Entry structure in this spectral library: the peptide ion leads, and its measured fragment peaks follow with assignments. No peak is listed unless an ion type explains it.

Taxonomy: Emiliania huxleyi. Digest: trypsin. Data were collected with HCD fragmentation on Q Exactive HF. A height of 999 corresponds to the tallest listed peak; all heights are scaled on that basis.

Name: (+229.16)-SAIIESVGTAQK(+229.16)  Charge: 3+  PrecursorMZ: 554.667
102.055=62 E immonium
141.066=40 int(GT-H2O)
159.077=41 int(GT)
230.170=999 cleaved tag
243.134=38 int(IE)
244.158=43 y2-NH3(2+)
317.203=76 b1
360.244=42 a2
376.276=810 y1
388.240=244 b2
473.329=104 a3
486.323=42 y2-H2O
487.308=287 y2-NH3
501.324=617 b3
504.335=248 y2
575.372=115 y3
614.408=311 b4
676.419=41 y4
715.429=75 y5-H2O
733.443=167 y5
743.450=168 b5
812.472=170 b6-H2O
830.482=70 b6
Confidence: secure

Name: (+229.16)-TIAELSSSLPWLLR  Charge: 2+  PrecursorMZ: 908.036
158.093=69 y1-NH3
159.092=127 W immonium
175.119=274 y1
230.171=999 cleaved tag
303.223=176 a1
331.218=401 b1
397.224=164 int(LPW)
416.308=95 a2
426.292=54 b2-H2O
444.303=241 b2
515.340=171 b3
644.382=306 b4
684.420=80 y5
757.466=57 b5
1000.553=98 b8-H2O
1058.600=68 y9
1113.635=65 b9-H2O
1171.684=53 y10
Confidence: secure

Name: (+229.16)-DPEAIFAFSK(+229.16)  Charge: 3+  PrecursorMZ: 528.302
120.081=999 F immonium
191.118=85 int(FA-CO)
219.113=29 int(FA)
230.171=392 cleaved tag
345.198=135 b1
376.276=271 y1
463.308=256 y2
543.299=23 a3
571.293=139 b3
610.377=120 y3
614.336=42 a4
642.330=266 b4
681.414=31 y4
727.416=19 a5
755.414=115 b5
Confidence: secure